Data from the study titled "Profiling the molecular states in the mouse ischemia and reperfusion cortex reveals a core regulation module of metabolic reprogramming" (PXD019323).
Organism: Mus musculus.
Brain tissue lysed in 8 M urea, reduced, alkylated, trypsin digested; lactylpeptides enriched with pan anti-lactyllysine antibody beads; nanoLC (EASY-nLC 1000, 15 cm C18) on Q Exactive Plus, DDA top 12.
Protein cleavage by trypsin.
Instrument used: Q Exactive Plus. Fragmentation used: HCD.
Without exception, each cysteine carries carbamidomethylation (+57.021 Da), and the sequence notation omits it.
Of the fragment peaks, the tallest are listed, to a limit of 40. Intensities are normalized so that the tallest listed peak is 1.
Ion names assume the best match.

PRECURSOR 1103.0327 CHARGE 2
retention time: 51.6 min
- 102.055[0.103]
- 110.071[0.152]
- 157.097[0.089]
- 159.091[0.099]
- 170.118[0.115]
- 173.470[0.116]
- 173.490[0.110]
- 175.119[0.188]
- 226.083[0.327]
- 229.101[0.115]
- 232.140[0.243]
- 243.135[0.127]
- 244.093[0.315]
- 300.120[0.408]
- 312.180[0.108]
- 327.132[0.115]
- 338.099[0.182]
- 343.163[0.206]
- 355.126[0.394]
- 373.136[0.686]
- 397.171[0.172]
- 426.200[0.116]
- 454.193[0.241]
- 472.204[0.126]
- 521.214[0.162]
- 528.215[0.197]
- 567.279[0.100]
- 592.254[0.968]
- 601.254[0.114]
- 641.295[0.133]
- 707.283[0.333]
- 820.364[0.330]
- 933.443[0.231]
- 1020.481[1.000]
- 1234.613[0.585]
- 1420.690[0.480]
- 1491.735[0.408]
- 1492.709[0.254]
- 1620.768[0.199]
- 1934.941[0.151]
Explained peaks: a1 (102.055); Imm-W (159.091); y1 (175.119); b2-H2O (226.083); y2 (232.140); internal LE (243.135); b2 (244.093); internal NEV (343.163); b3-H2O (355.126); b3 (373.136); b4-H2O (454.193); b4 (472.204); y4 (521.214); b5-H2O (567.279); y5 (592.254); y6 (707.283); y7 (820.364); y8 (933.443); y9 (1020.481); y10 (1234.613); y11 (1420.690); y12 (1491.735); y13 (1620.768)
Proposed peptide: ENEVLEAWK[hydroxyisobutyryl]SLLDACEGR (90%)
Mods: hydroxyisobutyrylation on K9
Calculated monoisotopic mass: 2204.0419 Da
Share of listed intensity explained: 75%
Protein match: Spectrin beta chain, non-erythrocytic 1 (Sptbn1, Q62261)
Position in protein: 1886-1903
Protein's organism: Mus musculus
Measured neutral mass: 2204.051 Da
Residues the ladder does not order: E1-N2, C15-E16